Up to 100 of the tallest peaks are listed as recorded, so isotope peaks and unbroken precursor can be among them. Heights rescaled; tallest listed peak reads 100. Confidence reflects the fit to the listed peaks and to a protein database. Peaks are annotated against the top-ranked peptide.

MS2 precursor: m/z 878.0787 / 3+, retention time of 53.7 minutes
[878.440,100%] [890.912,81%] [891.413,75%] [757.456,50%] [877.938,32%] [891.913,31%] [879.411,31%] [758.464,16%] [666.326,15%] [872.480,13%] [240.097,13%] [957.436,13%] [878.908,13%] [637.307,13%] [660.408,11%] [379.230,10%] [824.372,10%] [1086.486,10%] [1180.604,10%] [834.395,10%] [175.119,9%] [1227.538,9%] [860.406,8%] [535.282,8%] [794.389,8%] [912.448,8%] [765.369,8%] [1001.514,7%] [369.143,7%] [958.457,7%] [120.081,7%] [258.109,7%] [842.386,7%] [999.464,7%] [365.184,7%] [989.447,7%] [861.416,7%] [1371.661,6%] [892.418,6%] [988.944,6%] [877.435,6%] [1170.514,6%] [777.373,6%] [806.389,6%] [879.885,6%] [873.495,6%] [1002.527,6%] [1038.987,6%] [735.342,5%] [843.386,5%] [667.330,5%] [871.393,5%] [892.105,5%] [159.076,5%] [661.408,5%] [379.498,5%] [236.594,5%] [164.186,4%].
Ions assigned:
y1+ 175.119
y5+ 535.282
y6+ 666.326
y6+ isotope 667.330
b7-H2O+ 735.342
y7+ 794.389
b8-H2O+ 834.395
y15++ 842.386
y16++ 890.912
y16++ isotope 891.413
y16++ 2nd isotope 891.913
y16++ 3rd isotope 892.418
y8+ 957.436
y9+ 1086.486
Assignment: TTTYTQGVPPSQGDLEYQMSTTAR (90%)
Modifications: none | Formula: C111H174N30O42S | Monoisotopic mass: 2631.2123 Da | Cleavages seen: 8 of 23 | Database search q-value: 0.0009 | Source protein: Junction plakoglobin (JUP, P14923) | Position in protein: 58-81 | Protein's organism: Homo sapiens | Stretches of unproven order: T1-V8, P10-L15, S20-A23

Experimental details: Derived from Homo sapiens. Sample conditions: material: skin. The proteins were cleaved with trypsin. These are HCD spectra acquired on Orbitrap Exploris 480.